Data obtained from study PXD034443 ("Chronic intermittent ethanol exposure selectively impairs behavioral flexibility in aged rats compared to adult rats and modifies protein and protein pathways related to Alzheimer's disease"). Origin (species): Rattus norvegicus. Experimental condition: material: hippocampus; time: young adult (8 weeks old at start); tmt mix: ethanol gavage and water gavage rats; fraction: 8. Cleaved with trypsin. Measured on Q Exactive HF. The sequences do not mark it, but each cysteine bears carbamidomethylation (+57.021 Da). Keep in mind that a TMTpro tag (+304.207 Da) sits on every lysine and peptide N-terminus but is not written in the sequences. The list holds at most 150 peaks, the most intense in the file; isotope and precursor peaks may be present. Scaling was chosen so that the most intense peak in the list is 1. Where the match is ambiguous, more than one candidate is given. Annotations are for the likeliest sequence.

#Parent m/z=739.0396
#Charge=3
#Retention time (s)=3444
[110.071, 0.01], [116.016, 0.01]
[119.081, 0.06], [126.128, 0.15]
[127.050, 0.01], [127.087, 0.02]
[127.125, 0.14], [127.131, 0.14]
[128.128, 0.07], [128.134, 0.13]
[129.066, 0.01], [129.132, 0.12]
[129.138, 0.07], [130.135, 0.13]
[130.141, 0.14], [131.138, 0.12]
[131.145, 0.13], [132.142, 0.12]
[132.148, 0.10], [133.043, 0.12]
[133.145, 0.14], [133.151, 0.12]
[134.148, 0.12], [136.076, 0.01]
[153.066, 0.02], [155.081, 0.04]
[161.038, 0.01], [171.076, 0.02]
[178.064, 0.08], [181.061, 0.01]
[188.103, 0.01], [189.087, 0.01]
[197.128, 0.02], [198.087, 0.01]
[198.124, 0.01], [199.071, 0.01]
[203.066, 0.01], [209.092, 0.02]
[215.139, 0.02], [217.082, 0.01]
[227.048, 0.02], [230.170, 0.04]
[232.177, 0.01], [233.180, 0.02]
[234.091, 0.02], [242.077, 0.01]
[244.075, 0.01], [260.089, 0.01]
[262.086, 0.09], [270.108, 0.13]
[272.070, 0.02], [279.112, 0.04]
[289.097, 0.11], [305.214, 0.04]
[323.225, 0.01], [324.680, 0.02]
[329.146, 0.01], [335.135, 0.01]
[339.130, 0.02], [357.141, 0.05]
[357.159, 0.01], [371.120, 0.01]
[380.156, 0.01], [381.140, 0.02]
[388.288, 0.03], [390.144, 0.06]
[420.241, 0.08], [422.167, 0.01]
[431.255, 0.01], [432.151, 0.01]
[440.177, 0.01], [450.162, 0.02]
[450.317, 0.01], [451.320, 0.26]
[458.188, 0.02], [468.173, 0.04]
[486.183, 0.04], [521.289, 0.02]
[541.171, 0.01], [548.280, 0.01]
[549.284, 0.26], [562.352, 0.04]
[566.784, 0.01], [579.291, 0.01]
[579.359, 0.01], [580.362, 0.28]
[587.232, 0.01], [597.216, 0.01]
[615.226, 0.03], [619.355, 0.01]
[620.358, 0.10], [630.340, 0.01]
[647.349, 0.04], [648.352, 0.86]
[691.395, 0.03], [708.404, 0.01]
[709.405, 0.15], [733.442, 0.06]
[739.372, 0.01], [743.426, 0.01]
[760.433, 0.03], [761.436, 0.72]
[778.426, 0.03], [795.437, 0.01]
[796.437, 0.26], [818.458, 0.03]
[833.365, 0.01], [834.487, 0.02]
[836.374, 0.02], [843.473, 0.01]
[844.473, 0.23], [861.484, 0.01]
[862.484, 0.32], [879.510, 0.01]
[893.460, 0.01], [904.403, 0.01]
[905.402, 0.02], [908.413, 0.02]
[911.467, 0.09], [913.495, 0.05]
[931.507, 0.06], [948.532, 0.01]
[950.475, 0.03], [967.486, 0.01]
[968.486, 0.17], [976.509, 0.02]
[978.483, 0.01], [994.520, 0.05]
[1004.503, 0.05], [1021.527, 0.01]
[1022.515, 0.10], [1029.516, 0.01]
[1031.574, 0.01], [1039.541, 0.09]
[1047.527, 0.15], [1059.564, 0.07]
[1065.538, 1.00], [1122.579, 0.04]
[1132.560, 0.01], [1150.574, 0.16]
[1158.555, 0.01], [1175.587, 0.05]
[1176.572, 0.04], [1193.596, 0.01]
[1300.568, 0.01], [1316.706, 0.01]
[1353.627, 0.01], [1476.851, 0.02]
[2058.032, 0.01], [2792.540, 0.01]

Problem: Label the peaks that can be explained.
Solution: y1 +K 451.320; y2 +E 580.362; y3 +E 709.405; y4 +S 796.437; y5 +D 911.467; y6 +G 968.486; y7 +P 1065.538; y8 +Q 1193.596; y9 +C 1353.627; b1 +D 420.241; b2 +E 549.284; b3 +V 648.352; b4 +I 761.436; b5 +T 862.484; b6 +C 1022.515; b7 +Q 1150.574; y2-H2O 562.352; y3-H2O 691.395; y4-H2O 778.426; y5-H2O 893.460; y6-H2O 950.475; y7-H2O 1047.527; y8-H2O 1175.587; y8-NH3 1176.572; b3-H2O 630.340; b4-H2O 743.426; b5-H2O 844.473; b6-H2O 1004.503; b7-H2O 1132.560; a2 521.289; a3 620.358; a4 733.442; a5 834.487; a6 994.520; a7 1122.579; int. PG-CO 127.087; int. PG 155.081; int. SE-CO 189.087; int. IT-H2O 197.128; int. SE-H2O 199.071; int. DS 203.066; int. IT 215.139; int. SE 217.082; int. TC-CO 234.091; int. GDS-H2O 242.077; int. TC-H2O 244.075; int. GDS 260.089; int. TC 262.086; int. PGD 270.108; int. CQ 289.097; int. PGDS 357.141; int. TCQ 390.144; int. PGDSE 486.183; int. PGDSEE 615.226; immonium C(cam) 133.043; cleaved tag 305.214; reporter ion 126.128; reporter ion 127.125; reporter ion 127.131; reporter ion 128.128; reporter ion 128.134; reporter ion 129.132; reporter ion 129.138; reporter ion 130.135; reporter ion 130.141; reporter ion 131.138; reporter ion 131.145; reporter ion 132.142; reporter ion 132.148; reporter ion 133.145; reporter ion 133.151; reporter ion 134.148

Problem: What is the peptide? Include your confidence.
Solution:
1. DEVITCQPGDSEEK (near certain)

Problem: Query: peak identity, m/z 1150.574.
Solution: Identity of m/z 1150.574: b7 - the first 7 residues (DEVITCQ), charge 1+.

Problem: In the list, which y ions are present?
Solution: y1, y2, y3, y4, y5, y6, y7, y8 and y9.

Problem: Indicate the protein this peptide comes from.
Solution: FRY microtubule binding protein (Fry, A0A096MKB4), residues 2853 to 2866.